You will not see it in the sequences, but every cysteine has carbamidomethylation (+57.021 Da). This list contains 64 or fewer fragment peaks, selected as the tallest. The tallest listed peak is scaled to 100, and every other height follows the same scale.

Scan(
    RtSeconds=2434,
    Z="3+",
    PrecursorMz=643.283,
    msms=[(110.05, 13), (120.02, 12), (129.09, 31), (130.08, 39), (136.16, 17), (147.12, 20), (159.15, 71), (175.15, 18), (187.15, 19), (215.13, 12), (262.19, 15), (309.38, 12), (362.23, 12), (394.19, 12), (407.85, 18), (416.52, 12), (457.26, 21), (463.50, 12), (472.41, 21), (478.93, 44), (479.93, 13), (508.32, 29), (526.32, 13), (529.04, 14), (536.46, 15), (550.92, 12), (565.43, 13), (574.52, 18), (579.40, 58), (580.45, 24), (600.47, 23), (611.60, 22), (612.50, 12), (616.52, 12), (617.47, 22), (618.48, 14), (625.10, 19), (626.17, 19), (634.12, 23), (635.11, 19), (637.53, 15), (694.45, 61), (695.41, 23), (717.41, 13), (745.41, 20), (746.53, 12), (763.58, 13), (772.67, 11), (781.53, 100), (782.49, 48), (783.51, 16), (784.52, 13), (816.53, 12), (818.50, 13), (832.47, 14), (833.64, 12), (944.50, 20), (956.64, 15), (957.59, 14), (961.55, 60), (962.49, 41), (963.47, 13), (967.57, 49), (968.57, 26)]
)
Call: QRGDCQSEWSN(deam)AFVSR
Match confidence: firm
Calculated mass: 1926.8279 Da
Intensity explained: 53%
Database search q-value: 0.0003
From protein: Photosensitized INA-labeled protein PHIL1 (PHIL1, A0A125YLV0)
Position in protein: 114-129
Measured neutral mass: 1926.827 Da
Order not shown by the fragments: Q1-D4, F13-V14
Matched peaks:
175.15: y1 +R
262.19: y2 +S
508.32: y4 +FV
579.40: y5 +A
694.45: y6 +N(deam)
781.53: y7 +S
967.57: y8 +W
457.26: b4
617.47: b5 +C
309.38: b5²⁺
745.41: b6 +Q
832.47: b7 +S
961.55: b8 +E
574.52: b9²⁺ +W
637.53: parent-H2O³⁺
120.02: imm. F
159.15: imm. W
580.45: y5 M+1
695.41: y6 M+1
746.53: b6 M+1
782.49: y7 M+1
962.49: b8 M+1
968.57: y8 M+1

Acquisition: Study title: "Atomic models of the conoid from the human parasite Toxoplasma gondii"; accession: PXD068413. Source organism: Toxoplasma gondii. Digestion of the proteins employed trypsin. Acquisition was done on Orbitrap Eclipse. The fragment scans are low resolution (about ±0.5 m/z).